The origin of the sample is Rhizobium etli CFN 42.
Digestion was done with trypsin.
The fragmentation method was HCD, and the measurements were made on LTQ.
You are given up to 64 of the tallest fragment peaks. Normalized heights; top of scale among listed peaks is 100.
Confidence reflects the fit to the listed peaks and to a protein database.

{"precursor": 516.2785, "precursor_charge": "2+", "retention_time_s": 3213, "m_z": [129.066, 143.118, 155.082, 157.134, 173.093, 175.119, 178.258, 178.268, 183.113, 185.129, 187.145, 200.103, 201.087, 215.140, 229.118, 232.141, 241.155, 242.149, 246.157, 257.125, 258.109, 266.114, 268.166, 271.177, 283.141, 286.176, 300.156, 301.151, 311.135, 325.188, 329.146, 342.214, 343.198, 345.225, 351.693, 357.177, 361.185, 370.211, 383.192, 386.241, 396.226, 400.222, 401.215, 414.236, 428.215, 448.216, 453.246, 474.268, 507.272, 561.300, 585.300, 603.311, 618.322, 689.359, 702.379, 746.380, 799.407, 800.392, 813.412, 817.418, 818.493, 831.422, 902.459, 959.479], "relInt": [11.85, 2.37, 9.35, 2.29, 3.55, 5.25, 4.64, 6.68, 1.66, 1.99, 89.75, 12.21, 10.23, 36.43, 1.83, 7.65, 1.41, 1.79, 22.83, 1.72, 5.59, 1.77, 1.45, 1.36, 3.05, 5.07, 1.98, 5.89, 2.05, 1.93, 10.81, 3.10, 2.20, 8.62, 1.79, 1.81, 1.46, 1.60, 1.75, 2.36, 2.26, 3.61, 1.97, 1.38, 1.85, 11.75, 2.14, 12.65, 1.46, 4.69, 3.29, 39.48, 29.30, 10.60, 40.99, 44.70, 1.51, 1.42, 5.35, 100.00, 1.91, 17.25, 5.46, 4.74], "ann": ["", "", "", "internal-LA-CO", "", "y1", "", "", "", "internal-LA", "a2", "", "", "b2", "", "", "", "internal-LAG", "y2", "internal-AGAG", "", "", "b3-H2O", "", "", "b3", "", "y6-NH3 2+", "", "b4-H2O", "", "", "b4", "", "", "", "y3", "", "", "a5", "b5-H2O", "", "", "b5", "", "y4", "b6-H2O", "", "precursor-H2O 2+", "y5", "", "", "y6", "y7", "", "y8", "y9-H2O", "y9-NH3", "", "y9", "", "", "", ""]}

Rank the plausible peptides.
TLAGAGISDAR
Confidence: 99%
Further peaks fit a co-eluting peptide: AGAEVEELGR, 2+, precursor 515.76. Ions: b2 129.066, b3 200.103, y2 232.141, b4 329.146, y3 345.225, b5 428.215, y4 474.268, y5 603.311, y6 702.379, y7 831.422, y8 902.459, y9 959.479